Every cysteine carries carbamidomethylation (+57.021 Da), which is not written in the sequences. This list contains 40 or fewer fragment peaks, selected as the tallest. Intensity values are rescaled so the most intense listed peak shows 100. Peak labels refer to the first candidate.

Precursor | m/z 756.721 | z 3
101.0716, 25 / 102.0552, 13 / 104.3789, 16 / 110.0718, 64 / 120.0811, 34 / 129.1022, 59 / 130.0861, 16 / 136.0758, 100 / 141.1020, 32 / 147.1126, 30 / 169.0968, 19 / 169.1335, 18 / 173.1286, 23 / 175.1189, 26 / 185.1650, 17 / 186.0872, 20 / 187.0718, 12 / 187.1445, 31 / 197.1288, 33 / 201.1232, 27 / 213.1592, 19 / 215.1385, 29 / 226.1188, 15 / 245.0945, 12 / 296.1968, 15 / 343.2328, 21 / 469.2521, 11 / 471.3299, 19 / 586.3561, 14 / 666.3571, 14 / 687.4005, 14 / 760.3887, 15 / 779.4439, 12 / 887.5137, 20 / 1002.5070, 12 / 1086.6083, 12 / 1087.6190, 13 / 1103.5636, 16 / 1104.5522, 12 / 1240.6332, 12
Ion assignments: 175.1189 (y1+), 760.3887 (y7+), 1002.5070 (y9+), 1103.5636 (y10+), 1240.6332 (y11+), 215.1385 (b2+), 197.1288 (b2-H2O+), 296.1968 (b3-H2O+), 187.1445 (a2+), 101.0716 (imm. Q), 102.0552 (imm. E), 110.0718 (imm. H)
Best hit: LTVEQSEQLHTELSAANLER (90%)
Mods: none | Cleavages seen: 6 of 19 | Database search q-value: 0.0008 | Precursor neutral mass: 2267.141 Da

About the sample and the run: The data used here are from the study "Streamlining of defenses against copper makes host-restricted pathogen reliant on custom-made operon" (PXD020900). The sample was prepared from Bordetella bronchiseptica. The sample: material: cells; medium: Stainer-Scholte medium. Peptides were produced with trypsin as the protease. Data were collected on Q Exactive.